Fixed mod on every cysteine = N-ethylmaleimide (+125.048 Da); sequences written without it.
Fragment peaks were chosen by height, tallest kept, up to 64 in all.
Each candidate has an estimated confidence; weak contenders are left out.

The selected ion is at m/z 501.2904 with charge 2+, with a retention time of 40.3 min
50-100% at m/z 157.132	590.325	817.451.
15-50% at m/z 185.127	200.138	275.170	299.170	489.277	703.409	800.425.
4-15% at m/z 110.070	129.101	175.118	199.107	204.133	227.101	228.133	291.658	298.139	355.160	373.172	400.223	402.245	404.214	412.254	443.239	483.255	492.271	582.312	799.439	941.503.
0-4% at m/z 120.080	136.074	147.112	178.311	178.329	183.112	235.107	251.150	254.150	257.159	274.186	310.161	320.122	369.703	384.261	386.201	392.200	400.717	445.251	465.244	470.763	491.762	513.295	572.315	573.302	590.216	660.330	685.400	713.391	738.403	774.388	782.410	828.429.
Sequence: ALNLTSQVR
Confidence: 0.99
Mods: none; Chemical formula: C42H76N14O14; Calculated mass: 1000.5665 Da; Intensity explained: 72%; Cleavages seen: 7 of 8; Observed mass: 1000.566 Da; Order not fixed by the main ion series: A1-L2
Matched peaks: [(175.118, "y1"), (274.186, "y2"), (402.245, "y3"), (489.277, "y4"), (590.325, "y5"), (703.409, "y6"), (817.451, "y7"), (185.127, "b2"), (299.170, "b3"), (412.254, "b4"), (513.295, "b5"), (257.159, "y2-NH3"), (572.315, "y5-H2O"), (573.302, "y5-NH3"), (685.400, "y6-H2O"), (799.439, "y7-H2O"), (800.425, "y7-NH3"), (400.223, "y7-H2O²⁺"), (400.717, "y7-NH3²⁺"), (157.132, "a2"), (384.261, "a4"), (200.138, "internal LN-CO"), (228.133, "internal LN")]

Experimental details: Organisms in this study: Yarrowia lipolytica and Rhodotorula toruloides. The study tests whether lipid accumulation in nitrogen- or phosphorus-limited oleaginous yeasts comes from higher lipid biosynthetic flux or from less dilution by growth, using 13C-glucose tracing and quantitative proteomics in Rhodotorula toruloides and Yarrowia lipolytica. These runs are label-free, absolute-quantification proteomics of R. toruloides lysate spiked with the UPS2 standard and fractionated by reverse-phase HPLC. Enzyme used for proteolysis: trypsin. Precursor fragmentation: HCD.